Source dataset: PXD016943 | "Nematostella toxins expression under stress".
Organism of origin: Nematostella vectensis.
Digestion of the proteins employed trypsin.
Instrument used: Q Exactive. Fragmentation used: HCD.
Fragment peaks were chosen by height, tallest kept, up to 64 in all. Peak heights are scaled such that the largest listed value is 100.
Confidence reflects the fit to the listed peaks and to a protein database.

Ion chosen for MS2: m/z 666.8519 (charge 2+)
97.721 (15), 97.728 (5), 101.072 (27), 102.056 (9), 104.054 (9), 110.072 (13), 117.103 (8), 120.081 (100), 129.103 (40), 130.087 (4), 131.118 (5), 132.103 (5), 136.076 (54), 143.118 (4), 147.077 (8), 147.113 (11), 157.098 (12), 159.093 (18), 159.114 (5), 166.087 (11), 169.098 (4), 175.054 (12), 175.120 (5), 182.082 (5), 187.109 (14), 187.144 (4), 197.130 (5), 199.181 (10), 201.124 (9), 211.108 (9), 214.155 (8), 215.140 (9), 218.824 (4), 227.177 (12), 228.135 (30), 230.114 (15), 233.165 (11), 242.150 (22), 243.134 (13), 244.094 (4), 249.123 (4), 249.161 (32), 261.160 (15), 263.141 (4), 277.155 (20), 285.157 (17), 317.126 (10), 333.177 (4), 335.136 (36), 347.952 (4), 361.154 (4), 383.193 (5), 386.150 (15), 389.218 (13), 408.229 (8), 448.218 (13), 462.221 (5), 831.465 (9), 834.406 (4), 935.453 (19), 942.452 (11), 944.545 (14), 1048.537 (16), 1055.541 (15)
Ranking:
#1 (+43.01)-LQITC(+57.02)VIEDAK, 75%
Measured neutral mass: 1331.689 Da
Assigned peaks: 101.072: Imm-Q; 102.056: Imm-E; 129.103: a1; 130.087: y1-NH3; 147.113: y1; 157.098: b1; 201.124: y2-NH3; 285.157: b2; 333.177: y3; 462.221: y4; 834.406: y7; 935.453: y8; 1048.537: y9